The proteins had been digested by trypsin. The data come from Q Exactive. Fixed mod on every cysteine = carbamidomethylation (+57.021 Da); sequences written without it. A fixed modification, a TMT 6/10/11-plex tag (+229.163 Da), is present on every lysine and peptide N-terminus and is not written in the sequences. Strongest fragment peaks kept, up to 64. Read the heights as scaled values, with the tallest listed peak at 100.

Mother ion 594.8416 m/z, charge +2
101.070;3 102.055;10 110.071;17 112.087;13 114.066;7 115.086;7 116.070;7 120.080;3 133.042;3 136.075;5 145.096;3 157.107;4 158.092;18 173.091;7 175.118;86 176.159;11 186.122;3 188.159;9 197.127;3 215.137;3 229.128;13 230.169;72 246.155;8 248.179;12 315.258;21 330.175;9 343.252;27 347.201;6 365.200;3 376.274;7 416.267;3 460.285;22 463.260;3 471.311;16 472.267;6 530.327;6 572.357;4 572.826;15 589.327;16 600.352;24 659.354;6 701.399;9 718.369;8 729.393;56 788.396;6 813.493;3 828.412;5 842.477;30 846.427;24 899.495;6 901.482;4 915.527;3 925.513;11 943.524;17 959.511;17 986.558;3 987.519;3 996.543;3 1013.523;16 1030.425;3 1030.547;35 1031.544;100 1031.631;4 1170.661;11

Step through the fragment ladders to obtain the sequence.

Since the precursor at m/z 594.8416 has charge 2+, its neutral mass is 1187.669 Da.

y series from the C-terminal end, starting value H2O + H+ (19.018):
y1 175.118: +156.100 = R
y2 246.155: +71.037 = A
y3 347.201: +101.046 = T
y4 460.285: +113.084 = L/I
y5 589.327: +129.042 = E
y6 718.369: +129.042 = E
y7 846.427: +128.058 = Q
Going from the last y ion to the whole peptide (MH+): 342.25 = L/I with the terminal +229.16

Beginning at a proton (1.007), read the b ions from the N-terminus:
b1 343.252: +342.245 = L/I with the terminal +229.16
b2 471.311: +128.059 = Q
b3 600.352: +129.041 = E
b4 729.393: +129.041 = E
b5 842.477: +113.084 = L/I
b6 943.524: +101.047 = T
Gap between the last b ion and the whole peptide (MH+, less water): 227.14 = possibly A + R, or L/I + N, or Q + V

Peptide match LQEELTAR; calc. mass 1187.671 Da. The steps do not tell L from I, so the letters chosen there are not shown by the ladders.

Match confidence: firm
Peak assignments:
| m/z | ion |
|---|---|
| 101.070 | immonium Q |
| 102.055 | immonium E |
| 112.087 | immonium R-NH3 |
| 145.096 | int(TA-CO) |
| 157.107 | y1-H2O |
| 158.092 | y1-NH3 |
| 173.091 | int(TA) |
| 175.118 | y1 |
| 197.127 | int(LT-H2O) |
| 215.137 | int(LT) |
| 229.128 | y2-NH3 |
| 230.169 | whole tag |
| 246.155 | y2 |
| 315.258 | a1 |
| 330.175 | y3-NH3 |
| 343.252 | b1 |
| 347.201 | y3 |
| 460.285 | y4 |
| 471.311 | b2 |
| 572.357 | a3 |
| 589.327 | y5 |
| 600.352 | b3 |
| 701.399 | a4 |
| 718.369 | y6 |
| 729.393 | b4 |
| 828.412 | y7-H2O |
| 842.477 | b5 |
| 846.427 | y7 |
| 915.527 | a6 |
| 925.513 | b6-H2O |
| 943.524 | b6 |
| 996.543 | b7-H2O |